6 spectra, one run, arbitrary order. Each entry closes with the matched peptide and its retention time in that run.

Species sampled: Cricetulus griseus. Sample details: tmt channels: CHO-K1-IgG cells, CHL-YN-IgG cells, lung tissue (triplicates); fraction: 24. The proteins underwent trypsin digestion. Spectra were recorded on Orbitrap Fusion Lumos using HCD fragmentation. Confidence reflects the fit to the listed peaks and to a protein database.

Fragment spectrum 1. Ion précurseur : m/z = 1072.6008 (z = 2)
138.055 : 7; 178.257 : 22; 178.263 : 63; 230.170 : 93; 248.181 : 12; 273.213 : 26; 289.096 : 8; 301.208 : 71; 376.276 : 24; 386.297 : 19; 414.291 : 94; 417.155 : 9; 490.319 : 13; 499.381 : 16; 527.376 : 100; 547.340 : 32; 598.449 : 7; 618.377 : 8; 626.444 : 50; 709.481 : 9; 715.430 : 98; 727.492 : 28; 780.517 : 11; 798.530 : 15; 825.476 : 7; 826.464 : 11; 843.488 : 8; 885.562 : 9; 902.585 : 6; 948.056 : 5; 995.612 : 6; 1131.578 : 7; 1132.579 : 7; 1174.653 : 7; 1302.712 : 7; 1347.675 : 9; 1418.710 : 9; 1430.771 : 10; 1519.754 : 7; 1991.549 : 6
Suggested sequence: [TMT6plex]-ALLVTASQC[Carbamidomethyl]QQPAGNK[TMT6plex]
ID confidence: 99%
Next best: none
Labelled peaks: tag ion 230.170, a1+ 273.213, internal QC[Carbamidomethyl] 289.096, b1+ 301.208, y1+ 376.276, a2+ 386.297, b2+ 414.291, internal QC[Carbamidomethyl]Q 417.155, y2+ 490.319, a3+ 499.381, b3+ 527.376, y3+ 547.340, a4+ 598.449, y4+ 618.377, b4+ 626.444, b5-H2O+ 709.481, y5+ 715.430, b5+ 727.492, b6-H2O+ 780.517, b6+ 798.530, y6-NH3+ 826.464, y6+ 843.488, b7+ 885.562, b8-H2O+ 995.612, y8+ 1131.578, y8+ isotope 1132.579
Eluted at 50.1 min

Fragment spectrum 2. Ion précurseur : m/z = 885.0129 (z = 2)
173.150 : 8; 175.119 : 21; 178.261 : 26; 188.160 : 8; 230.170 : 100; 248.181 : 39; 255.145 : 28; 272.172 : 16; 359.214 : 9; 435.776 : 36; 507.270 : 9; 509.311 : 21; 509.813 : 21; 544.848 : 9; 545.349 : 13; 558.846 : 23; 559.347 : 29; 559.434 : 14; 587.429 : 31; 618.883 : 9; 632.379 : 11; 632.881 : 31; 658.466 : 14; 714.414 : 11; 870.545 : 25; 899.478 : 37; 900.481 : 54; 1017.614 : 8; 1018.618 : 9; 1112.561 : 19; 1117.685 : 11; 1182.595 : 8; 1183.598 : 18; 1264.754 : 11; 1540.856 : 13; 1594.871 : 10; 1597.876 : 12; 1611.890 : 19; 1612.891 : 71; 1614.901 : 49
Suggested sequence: [TMT6plex]-K[TMT6plex]APDFVFYAPR
ID confidence: 99%
Next best: none
Labelled peaks: y1+ 175.119, tag ion 230.170, y2-NH3+ 255.145, y2+ 272.172, b5++ 509.311, b5++ isotope 509.813, b6++ 558.846, b6++ isotope 559.347, a1+ 559.434, b1+ 587.429, b7++ 632.379, b2+ 658.466, b4+ 870.545, y7+ 899.478, b5+ 1017.614, b5+ isotope 1018.618, y10+ 1182.595
Eluted at 58.9 min

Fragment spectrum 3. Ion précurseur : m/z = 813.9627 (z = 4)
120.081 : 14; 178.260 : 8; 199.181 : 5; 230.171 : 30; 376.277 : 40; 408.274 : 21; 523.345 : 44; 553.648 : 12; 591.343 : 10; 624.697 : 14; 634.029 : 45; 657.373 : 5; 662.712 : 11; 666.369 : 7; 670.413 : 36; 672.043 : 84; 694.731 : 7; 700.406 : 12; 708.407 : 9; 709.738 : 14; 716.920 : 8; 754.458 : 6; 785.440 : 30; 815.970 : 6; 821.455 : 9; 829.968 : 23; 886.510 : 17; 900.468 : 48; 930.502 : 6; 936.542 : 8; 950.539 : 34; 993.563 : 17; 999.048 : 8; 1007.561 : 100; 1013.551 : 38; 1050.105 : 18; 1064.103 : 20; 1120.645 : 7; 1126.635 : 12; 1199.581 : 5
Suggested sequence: [TMT6plex]-IK[TMT6plex]DAFERNPELQNLLLDDFFK[TMT6plex]
ID confidence: 99%
Next best: none
Labelled peaks: imm F 120.081, tag ion 230.171, y1+ 376.277, b3++ 408.274, y2+ 523.345, b10+++ 553.648, b11+++ 591.343, b12+++ 634.029, y3+ 670.413, b13+++ 672.043, b8-NH3++ 708.407, b14+++ 709.738, b8++ 716.920, y4+ 785.440, b10-NH3++ 821.455, b10++ 829.968, b11++ 886.510, y5+ 900.468, b12++ 950.539, b13-NH3++ 999.048, b13++ 1007.561, y6+ 1013.551, b14++ 1064.103, b15++ 1120.645, y7+ 1126.635
Eluted at 77.3 min

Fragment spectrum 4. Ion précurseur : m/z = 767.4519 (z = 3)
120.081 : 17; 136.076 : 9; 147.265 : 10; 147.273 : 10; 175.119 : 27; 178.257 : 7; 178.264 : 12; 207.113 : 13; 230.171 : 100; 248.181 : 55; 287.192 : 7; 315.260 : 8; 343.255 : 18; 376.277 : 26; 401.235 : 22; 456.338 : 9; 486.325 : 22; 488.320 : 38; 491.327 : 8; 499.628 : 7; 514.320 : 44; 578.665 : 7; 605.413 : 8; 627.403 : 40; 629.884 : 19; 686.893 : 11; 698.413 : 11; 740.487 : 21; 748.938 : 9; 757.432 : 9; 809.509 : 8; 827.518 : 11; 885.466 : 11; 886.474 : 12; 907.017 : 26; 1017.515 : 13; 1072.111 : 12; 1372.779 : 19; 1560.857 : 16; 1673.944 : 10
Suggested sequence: [TMT6plex]-GNIIISTPEK[TMT6plex]WDILSR
ID confidence: 99%
Next best: none
Labelled peaks: y1+ 175.119, tag ion 230.171, b1+ 287.192, b2+ 401.235, a3+ 486.325, y4+ 488.320, b3+ 514.320, b4+ 627.403, y9++ 686.893, b5+ 740.487, b6-H2O+ 809.509, b6+ 827.518, internal PEK[TMT6plex]WD 885.466, internal PEK[TMT6plex]WD isotope 886.474, b12++ 907.017, y9+ 1372.779, y11+ 1560.857, y12+ 1673.944
Eluted at 67.1 min

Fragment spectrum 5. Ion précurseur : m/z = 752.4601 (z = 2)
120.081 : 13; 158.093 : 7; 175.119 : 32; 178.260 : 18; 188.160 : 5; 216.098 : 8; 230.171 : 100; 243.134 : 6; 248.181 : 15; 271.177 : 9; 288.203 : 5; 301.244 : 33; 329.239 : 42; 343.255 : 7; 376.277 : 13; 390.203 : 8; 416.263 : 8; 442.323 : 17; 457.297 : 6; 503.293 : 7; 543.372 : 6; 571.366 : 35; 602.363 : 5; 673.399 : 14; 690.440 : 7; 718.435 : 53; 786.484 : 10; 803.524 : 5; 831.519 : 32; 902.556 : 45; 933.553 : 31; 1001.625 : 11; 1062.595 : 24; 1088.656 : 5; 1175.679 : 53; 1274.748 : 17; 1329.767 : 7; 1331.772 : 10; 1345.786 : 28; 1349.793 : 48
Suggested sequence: [TMT6plex]-VLEFIAVSQLR
ID confidence: 99%
Next best: none
Labelled peaks: imm F 120.081, y1-NH3+ 158.093, y1+ 175.119, internal SQ 216.098, tag ion 230.171, internal LE 243.134, y2-NH3+ 271.177, y2+ 288.203, a1+ 301.244, b1+ 329.239, internal LEF 390.203, y3+ 416.263, b2+ 442.323, y4+ 503.293, a3+ 543.372, b3+ 571.366, y5+ 602.363, y6+ 673.399, a4+ 690.440, b4+ 718.435, y7+ 786.484, a5+ 803.524, b5+ 831.519, b6+ 902.556, y8+ 933.553, b7+ 1001.625, y9+ 1062.595, b8+ 1088.656, y10+ 1175.679
Eluted at 75.1 min

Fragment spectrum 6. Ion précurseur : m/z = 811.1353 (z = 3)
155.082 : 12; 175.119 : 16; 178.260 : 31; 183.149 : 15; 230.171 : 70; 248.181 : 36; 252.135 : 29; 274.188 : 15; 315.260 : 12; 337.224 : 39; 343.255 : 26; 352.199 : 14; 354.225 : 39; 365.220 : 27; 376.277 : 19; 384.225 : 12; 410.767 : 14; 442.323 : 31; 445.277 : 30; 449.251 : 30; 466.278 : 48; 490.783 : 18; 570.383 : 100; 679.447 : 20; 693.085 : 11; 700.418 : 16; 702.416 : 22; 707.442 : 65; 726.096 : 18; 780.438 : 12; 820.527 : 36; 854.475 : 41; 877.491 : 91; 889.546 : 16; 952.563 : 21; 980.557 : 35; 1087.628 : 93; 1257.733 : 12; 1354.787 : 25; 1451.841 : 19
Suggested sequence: [TMT6plex]-LVQHLC[Carbamidomethyl]PPGLPIPGSGLPPPR
ID confidence: 99%
Next best: none
Labelled peaks: internal PG 155.082, y1+ 175.119, tag ion 230.171, internal PPG 252.135, a1+ 315.260, b1+ 343.255, y3-NH3+ 352.199, b4++ 354.225, internal PPGL 365.220, b5++ 410.767, b2+ 442.323, y4-NH3+ 449.251, y4+ 466.278, b6++ 490.783, b3+ 570.383, a4+ 679.447, b4+ 707.442, y8+ 780.438, b5+ 820.527, y17-NH3++ 854.475, y9+ 877.491, a6+ 952.563, b6+ 980.557, y11+ 1087.628, y13+ 1257.733, y14+ 1354.787, y15+ 1451.841
Eluted at 63.1 min